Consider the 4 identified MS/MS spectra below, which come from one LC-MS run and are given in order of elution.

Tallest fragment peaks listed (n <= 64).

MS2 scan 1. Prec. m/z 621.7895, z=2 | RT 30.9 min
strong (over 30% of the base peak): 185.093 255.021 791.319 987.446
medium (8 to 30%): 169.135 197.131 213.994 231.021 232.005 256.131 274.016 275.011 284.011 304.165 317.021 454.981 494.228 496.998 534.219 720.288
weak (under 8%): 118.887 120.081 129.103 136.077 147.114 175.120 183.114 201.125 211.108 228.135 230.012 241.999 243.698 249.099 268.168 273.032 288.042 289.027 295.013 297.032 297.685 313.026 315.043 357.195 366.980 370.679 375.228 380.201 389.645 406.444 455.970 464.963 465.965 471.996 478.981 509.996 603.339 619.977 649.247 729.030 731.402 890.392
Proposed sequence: [Acetyl]-AAAPVAADDDER (high, 99%)
Mods: acetylation on the N-terminus; Calculated monoisotopic mass: 1241.5524 Da; Neutral mass: 1241.564 Da
Explained peaks: 169.135 is int(PV-CO); 175.120 is y1; 185.093 is b2; 197.131 is int(PV); 228.135 is a3; 256.131 is b3; 268.168 is int(APV); 304.165 is y2; 494.228 is y9++; 534.219 is y4; 649.247 is y5; 720.288 is y6; 791.319 is y7; 890.392 is y8; 987.446 is y9

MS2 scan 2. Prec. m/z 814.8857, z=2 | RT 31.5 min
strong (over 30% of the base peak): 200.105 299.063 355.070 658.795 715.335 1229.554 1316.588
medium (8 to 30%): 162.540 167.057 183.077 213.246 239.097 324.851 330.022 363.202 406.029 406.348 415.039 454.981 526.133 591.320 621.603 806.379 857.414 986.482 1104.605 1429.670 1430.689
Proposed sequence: AQLSNEEEHLDSTR (fairly high, 90%)
Mods: none; Calculated monoisotopic mass: 1627.7438 Da; Neutral mass: 1627.757 Da
Explained peaks: 183.077 is b2-NH3; 200.105 is b2; 363.202 is y3; 591.320 is y5; 658.795 is y11++; 715.335 is y12++; 806.379 is prec-NH3++; 857.414 is y7; 1229.554 is y10; 1316.588 is y11; 1429.670 is y12

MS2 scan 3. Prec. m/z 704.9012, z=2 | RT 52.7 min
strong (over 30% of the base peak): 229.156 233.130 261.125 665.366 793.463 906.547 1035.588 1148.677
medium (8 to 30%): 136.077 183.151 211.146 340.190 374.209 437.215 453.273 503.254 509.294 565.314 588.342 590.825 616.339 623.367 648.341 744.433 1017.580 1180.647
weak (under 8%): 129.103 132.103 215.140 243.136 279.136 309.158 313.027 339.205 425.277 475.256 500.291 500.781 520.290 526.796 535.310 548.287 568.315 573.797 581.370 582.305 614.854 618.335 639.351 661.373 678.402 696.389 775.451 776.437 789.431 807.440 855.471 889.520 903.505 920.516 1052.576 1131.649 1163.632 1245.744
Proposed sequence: YPLEIKPPNQPL (high, 99%)
Mods: none; Calculated monoisotopic mass: 1407.7762 Da; Neutral mass: 1407.788 Da
Explained peaks: 132.103 is y1; 136.077 is Imm-Y; 211.146 is y2-H2O; 215.140 is int(LE-CO); 229.156 is y2; 233.130 is a2; 243.136 is int(LE); 261.125 is b2; 309.158 is int(PPN); 339.205 is y3-H2O; 340.190 is y3-NH3; 374.209 is b3; 437.215 is int(PPNQ); 453.273 is int(PLEI); 475.256 is a4; 503.254 is b4; 509.294 is y9-H2O++; 526.796 is b9++; 568.315 is y5; 581.370 is int(PLEIK); 588.342 is a5; 590.825 is b10++; 614.854 is y11-NH3++; 616.339 is b5; 623.367 is y11++; 639.351 is b11++; 648.341 is y6-NH3; 665.366 is y6; 696.389 is prec-NH3++; 744.433 is b6; 776.437 is y7-NH3; 793.463 is y7; 889.520 is y8-NH3; 906.547 is y8; 1017.580 is y9-H2O; 1035.588 is y9; 1052.576 is b9; 1131.649 is y10-NH3; 1148.677 is y10; 1180.647 is b10

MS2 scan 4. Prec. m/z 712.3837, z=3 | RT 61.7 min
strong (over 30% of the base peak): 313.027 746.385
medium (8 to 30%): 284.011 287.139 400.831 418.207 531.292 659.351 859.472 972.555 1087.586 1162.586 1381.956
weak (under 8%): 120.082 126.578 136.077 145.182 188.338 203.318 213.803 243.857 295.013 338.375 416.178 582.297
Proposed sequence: [Carbamyl]-VKQMYKNLDLLSQLNER (fairly high, 90%)
Mods: carbamylation on the N-terminus; Calculated monoisotopic mass: 2134.1205 Da; Neutral mass: 2134.129 Da
Explained peaks: 136.077 is Imm-Y; 287.139 is y2-NH3; 418.207 is y3; 531.292 is y4; 582.297 is b9++; 659.351 is y5; 746.385 is y6; 859.472 is y7; 972.555 is y8; 1087.586 is y9

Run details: Taxon: Homo sapiens. Fragmentation mode: HCD.